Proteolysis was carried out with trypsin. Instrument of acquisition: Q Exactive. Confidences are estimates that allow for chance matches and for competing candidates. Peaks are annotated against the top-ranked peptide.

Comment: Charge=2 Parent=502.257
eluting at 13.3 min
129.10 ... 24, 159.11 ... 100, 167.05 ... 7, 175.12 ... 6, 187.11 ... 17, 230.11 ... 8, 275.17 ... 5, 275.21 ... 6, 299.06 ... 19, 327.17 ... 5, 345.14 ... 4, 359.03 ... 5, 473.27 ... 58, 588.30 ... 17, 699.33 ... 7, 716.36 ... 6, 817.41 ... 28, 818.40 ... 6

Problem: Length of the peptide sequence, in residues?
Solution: 10 residues in total.

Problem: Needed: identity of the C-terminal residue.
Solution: Lysine, written K.

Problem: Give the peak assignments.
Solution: y3 = 275.17, y5 = 473.27, y6 = 588.30, y7 = 716.36, y8 = 817.41, b2 = 187.11, y1-18 = 129.10, y7-17 = 699.33, a2 = 159.11, internal-TQ = 230.11, internal-PTGA = 327.17, internal-TQD = 345.14

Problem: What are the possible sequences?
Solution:
1. SVTQDPTGAK, 99%

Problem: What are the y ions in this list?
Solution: y3, y5, y6, y7 and y8.

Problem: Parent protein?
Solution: Regulatory P domain-containing protein (AFUA_4G03200, Q4W9Z5, Aspergillus fumigatus), residues 385 to 394.

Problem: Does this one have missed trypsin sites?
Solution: Zero missed sites.